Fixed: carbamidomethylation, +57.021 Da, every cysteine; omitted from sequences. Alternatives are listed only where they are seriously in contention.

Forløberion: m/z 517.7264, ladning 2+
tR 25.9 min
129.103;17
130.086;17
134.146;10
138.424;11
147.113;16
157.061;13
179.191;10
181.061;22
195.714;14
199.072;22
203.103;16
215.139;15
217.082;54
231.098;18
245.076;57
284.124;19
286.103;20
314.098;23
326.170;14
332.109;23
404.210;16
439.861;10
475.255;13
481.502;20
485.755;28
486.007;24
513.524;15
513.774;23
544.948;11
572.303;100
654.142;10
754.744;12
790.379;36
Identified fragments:
ion	m/z
y1	147.113
y4	404.210
y5	475.255
y6	572.303
y8	790.379
b2	245.076
b3	332.109
y1-18	129.103
y1-17	130.086
b3-18	314.098
a2	217.082
internal PAD	284.124
Peptide call: DESMPADAAK, probability 99%
Elemental formula: C41H67N11O18S
Monoisotopic mass: 1033.4386 Da
Precursor mass error: -0.4 ppm
Cleavages seen: 6 of 9
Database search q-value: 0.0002
Protein: Protein 4.1 homolog isoform X1 (LOC113494423, A0A7E5VJS5)
Location: 376-385

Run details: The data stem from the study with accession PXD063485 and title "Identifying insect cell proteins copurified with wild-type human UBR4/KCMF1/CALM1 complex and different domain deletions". The sample was sourced from Trichoplusia ni. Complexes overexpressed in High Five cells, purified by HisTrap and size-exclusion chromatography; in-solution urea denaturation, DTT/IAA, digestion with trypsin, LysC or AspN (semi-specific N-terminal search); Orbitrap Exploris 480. Recorded for this sample: strain: High Five cells; material: purified recombinant human UBR4/KCMF1/CALM1 complex with copurified insect proteins; extract: HisTrap affinity and size-exclusion purification. Digestion of the proteins employed trypsin. Instrument: Orbitrap Exploris 480, HCD.